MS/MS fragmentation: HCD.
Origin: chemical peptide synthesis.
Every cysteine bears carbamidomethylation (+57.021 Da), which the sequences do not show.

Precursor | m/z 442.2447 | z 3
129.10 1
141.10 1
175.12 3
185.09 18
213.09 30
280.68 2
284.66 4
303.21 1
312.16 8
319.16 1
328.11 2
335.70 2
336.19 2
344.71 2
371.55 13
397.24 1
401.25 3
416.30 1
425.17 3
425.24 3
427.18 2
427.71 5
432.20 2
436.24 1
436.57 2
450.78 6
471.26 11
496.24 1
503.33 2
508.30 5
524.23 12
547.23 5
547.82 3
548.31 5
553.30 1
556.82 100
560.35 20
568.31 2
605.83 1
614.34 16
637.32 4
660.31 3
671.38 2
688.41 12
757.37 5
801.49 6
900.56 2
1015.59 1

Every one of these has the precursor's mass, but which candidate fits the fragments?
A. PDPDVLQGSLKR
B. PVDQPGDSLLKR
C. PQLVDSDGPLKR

PDPDVLQGSLKR (A). Matched b and y ion counts: 20 for A, 5 for B and 5 for C.

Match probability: 99%
Annotation: 175.12 y1, 185.09 a2, 213.09 b2, 280.68 y5++, 303.21 y2, 312.16 int. PDV, 328.11 int. DPD, 335.70 y6-H2O++, 336.19 y6-NH3++, 344.71 y6++, 371.55 y10+++, 401.25 y7++, 416.30 y3, 425.17 b4, 425.24 int. PDVL, 427.18 int. DPDV, 436.24 p-H2O+++, 436.57 p-NH3+++, 450.78 y8++, 496.24 a5, 503.33 y4, 508.30 y9++, 524.23 b5, 547.82 y10-H2O++, 548.31 y10-NH3++, 553.30 int. PDVLQ, 556.82 y10++, 560.35 y5, 605.83 y11-NH3++, 614.34 y11++, 637.32 b6, 671.38 y6-NH3, 688.41 y6, 801.49 y7, 900.56 y8, 1015.59 y9